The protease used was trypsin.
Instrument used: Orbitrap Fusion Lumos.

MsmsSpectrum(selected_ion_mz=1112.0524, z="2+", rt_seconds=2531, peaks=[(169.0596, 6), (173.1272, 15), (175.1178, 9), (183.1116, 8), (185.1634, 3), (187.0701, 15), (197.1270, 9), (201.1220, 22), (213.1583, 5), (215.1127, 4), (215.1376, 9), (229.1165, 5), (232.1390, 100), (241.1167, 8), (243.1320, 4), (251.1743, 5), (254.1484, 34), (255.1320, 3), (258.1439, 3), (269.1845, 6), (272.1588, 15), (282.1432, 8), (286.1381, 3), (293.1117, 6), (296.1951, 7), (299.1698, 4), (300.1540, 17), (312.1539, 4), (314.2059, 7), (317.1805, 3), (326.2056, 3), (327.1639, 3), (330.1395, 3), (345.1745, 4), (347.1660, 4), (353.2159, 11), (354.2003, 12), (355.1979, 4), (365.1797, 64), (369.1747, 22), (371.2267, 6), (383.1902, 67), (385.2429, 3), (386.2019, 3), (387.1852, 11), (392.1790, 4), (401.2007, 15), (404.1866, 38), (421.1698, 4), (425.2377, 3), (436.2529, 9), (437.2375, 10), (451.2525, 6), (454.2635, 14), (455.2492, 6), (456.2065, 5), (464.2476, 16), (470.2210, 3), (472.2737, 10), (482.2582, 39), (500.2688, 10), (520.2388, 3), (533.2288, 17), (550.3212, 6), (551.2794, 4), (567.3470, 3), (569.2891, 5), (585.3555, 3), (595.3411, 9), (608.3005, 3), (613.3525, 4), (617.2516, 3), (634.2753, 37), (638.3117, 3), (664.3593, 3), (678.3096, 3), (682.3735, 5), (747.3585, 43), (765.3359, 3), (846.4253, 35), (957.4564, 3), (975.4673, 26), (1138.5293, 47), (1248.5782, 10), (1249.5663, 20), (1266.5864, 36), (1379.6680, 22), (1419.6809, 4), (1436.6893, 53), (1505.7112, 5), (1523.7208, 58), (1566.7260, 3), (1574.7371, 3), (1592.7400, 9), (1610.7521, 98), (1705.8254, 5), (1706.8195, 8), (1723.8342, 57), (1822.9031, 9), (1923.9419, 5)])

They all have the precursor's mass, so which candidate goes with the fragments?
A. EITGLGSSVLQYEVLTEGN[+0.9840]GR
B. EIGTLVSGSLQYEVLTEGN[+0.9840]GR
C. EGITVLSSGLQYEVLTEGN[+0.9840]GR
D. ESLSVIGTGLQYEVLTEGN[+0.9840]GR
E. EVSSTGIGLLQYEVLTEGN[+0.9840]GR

The peptide is EGITVLSSGLQYEVLTEGN[+0.9840]GR (C). How many b and y ions match? 15 for A, 20 for B, 23 for C, 13 for D and 13 for E.

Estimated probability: 0.99
Marked peaks: 232.1390 (y2), 1610.7521 (y15), 383.1902 (b4-18), 1523.7208 (y14), 1723.8342 (y16), 1436.6893 (y13), 1138.5293 (y10), 747.3585 (y7), 482.2582 (b5-18), 404.1866 (y4), 634.2753 (y6), 1266.5864 (y11), 846.4253 (y8), 975.4673 (y9), 201.1220 (TV internal), 1379.6680 (y12), 1249.5663 (y11-17), 300.1540 (b3), 533.2288 (y5), 187.0701 (b2), 173.1272 (TV-28 internal), 272.1588 (a3), 401.2007 (b4), 1248.5782 (y11-18), 500.2688 (b5), 472.2737 (a5), 175.1178 (y1), 1592.7400 (y15-18), 1822.9031 (y17), 215.1376 (IT internal), 595.3411 (b6-18), 197.1270 (IT-18 internal), 183.1116 (TV-18 internal), 282.1432 (b3-18), 1706.8195 (y16-17), 296.1951 (ITV-18 internal), 314.2059 (ITV internal), 371.2267 (GITV internal), 169.0596 (b2-18), 293.1117 (YE internal), 1505.7112 (y14-18), 1923.9419 (y18), 213.1583 (VL internal), 229.1165 (EV internal), 682.3735 (b7-18), 1705.8254 (y16-18), 613.3525 (b6), 215.1127 (y2-17), 345.1745 (LSSG internal), 347.1660 (y3), 299.1698 (GLQ internal), 421.1698 (QYE internal), 392.1790 (YEV internal), 617.2516 (y6-17), 258.1439 (SGL internal), 957.4564 (y9-18), 185.1634 (VL-28 internal), 386.2019 (SGLQ internal), 585.3555 (a6), 520.2388 (QYEV internal), 330.1395 (y3-17)